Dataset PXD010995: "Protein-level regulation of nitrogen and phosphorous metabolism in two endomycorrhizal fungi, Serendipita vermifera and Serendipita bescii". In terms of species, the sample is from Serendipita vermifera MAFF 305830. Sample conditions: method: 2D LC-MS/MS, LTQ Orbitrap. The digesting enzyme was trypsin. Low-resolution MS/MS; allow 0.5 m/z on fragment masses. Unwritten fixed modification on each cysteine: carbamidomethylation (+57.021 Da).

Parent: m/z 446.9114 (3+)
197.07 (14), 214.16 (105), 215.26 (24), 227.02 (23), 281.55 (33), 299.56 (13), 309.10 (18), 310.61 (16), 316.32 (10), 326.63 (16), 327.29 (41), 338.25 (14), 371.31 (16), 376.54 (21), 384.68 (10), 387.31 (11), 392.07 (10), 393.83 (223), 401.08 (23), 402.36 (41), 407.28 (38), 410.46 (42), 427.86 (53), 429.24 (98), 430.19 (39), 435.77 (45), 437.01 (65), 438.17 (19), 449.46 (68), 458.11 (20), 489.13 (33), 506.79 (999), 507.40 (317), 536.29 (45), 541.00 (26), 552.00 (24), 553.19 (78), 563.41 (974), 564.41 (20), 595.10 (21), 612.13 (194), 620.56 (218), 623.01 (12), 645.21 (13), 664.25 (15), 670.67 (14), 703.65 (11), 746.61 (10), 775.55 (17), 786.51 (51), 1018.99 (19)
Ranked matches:
- VNLPEPHYLTR | confident, 99%
Formula: C61H95N17O17 | Explained intensity: 66% | Bonds covered: 4 of 10 | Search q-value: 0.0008 | From protein: Tyrosinase copper-binding domain-containing protein (M408DRAFT_291746, A0A0C3ASP0) | Position in protein: 223-233 | Measured neutral mass: 1337.712 Da
Marked peaks: 786.51 -> y6; 393.83 -> y6++; 506.79 -> y8++; 563.41 -> y9++; 620.56 -> y10++; 214.16 -> b2; 327.29 -> b3; 553.19 -> b5; 449.46 -> y7-H2O++; 407.28 -> b4-NH3; 536.29 -> b5-NH3